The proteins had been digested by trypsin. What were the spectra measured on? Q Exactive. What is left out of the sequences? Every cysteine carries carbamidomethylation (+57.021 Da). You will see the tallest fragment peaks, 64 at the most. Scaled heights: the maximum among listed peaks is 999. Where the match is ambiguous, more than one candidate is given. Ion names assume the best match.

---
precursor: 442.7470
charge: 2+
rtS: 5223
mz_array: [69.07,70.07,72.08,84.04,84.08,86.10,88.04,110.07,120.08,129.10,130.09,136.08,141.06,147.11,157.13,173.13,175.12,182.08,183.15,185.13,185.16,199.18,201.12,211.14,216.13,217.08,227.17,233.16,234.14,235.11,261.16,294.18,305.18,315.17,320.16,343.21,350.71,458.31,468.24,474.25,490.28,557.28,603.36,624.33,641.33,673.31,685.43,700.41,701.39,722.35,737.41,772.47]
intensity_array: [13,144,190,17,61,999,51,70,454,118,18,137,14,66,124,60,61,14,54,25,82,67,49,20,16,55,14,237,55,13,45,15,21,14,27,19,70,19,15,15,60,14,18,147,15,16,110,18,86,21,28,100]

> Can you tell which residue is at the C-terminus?
K, lysine.

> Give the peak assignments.
147.11 [y1]; 234.14 [y2]; 305.18 [y3]; 468.24 [y4]; 624.33 [y6]; 737.41 [y7]; 261.16 [b2]; 129.10 [y1-18]; 130.09 [y1-17]; 216.13 [y2-18]; 233.16 [a2]; 235.11 [internal-YA]; 320.16 [internal-GVY]; 72.08 [imm. V]; 84.08 [imm. K-17]; 86.10 [imm. L/I]; 120.08 [imm. F]; 136.08 [imm. Y]

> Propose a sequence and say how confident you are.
{"FLGVYASK": "99%"}